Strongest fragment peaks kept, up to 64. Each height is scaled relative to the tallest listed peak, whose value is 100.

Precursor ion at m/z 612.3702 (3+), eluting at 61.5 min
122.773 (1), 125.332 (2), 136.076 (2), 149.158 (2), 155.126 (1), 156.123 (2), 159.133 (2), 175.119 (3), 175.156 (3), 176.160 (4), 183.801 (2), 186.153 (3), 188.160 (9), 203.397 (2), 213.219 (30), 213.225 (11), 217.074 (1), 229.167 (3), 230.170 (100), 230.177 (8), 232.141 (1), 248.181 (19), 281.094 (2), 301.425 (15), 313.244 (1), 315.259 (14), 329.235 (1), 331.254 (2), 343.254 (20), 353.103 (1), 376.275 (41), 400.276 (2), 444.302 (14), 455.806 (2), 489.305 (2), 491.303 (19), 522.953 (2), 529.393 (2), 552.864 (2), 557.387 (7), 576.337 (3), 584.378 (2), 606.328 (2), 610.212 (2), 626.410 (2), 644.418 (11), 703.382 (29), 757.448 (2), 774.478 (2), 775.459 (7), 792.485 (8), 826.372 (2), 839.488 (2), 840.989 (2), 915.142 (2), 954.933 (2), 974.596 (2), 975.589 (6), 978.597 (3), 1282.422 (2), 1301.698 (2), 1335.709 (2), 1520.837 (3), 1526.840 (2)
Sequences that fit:
1) [TMT6plex]-LTLSMK[TMT6plex]PDDK[TMT6plex] [0.99]
Share of listed intensity explained: 59%
Cleavages seen: 9 of 9
Source protein: Presequence protease, mitochondrial (Pitrm1, Q8K411)
Residues: 500-509
Taxon: Mus musculus
Precursor neutral mass: 1834.089 Da
Order not fixed by the main ion series: none
Assigned peaks:
122.773 1 ?
125.332 2 ?
136.076 2 ?
149.158 2 ?
155.126 1 ?
156.123 2 ?
159.133 2 ?
175.119 3 ?
175.156 3 ?
176.160 4 ?
183.801 2 ?
186.153 3 ?
188.160 9 ?
203.397 2 ?
213.219 30 ?
213.225 11 ?
217.074 1 ?
229.167 3 ?
230.170 100 whole tag
230.177 8 ?
232.141 1 ?
248.181 19 ?
281.094 2 ?
301.425 15 ?
313.244 1 ?
315.259 14 a1
329.235 1 ?
331.254 2 ?
343.254 20 b1
353.103 1 ?
376.275 41 y1
400.276 2 ?
444.302 14 b2
455.806 2 ?
489.305 2 ?
491.303 19 y2
522.953 2 ?
529.393 2 a3
552.864 2 ?
557.387 7 b3
576.337 3 internal SMK[TMT6plex]
584.378 2 ?
606.328 2 y3
610.212 2 ?
626.410 2 b4-H2O
644.418 11 b4
703.382 29 y4
757.448 2 b5-H2O
774.478 2 ?
775.459 7 b5
792.485 8 ?
826.372 2 ?
839.488 2 ?
840.989 2 ?
915.142 2 ?
954.933 2 ?
974.596 2 ?
975.589 6 ?
978.597 3 ?
1282.422 2 ?
1301.698 2 ?
1335.709 2 ?
1520.837 3 ?
1526.840 2 ?

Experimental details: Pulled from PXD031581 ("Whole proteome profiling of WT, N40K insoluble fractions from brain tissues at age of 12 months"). The sample was obtained from Mus musculus. The sample: run type: fraction series; material: hippocampus; time: 12 months of age; extract: RIPA-insoluble fraction (8 M urea, 2% SDS); tmt mix: wild type and N40K transgenic; fraction: 29. Enzyme: trypsin. Peptides were fragmented with HCD and the spectra were recorded on Q Exactive HF.